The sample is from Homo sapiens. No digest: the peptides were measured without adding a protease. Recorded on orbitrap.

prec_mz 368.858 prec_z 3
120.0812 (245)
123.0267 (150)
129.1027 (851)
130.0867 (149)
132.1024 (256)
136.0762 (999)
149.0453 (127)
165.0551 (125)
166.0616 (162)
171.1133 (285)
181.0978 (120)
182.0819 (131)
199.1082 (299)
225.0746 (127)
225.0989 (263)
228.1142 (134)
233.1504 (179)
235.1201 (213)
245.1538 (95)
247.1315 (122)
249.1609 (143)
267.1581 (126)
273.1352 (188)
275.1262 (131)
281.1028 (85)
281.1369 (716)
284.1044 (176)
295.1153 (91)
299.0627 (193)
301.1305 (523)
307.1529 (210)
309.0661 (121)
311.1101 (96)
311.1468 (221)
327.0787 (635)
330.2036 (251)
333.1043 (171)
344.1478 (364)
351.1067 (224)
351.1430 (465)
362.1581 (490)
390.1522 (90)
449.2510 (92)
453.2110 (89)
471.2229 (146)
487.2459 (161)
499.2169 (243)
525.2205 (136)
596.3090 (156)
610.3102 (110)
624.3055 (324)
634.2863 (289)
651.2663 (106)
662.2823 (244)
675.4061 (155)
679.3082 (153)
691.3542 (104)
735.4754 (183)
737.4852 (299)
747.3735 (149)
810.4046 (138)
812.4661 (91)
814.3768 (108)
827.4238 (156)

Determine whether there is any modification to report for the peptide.
No modification to report.

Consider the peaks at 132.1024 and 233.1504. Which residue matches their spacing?
A difference of 101.0480 is observed; it matches threonine (T), residue mass 101.0477.

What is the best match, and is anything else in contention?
{"IYHSHHPTL": 0.98}

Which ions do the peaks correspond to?
132.1024 is y1, 136.0762 is imm. Y, 233.1504 is y2, 249.1609 is a2, 330.2036 is y3, 449.2510 is y4-H2O, 691.3542 is y6, 810.4046 is y7-H2O

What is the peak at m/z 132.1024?
The peak at m/z 132.1024 is the ion y1, which here means the last residue (L), charge 1+.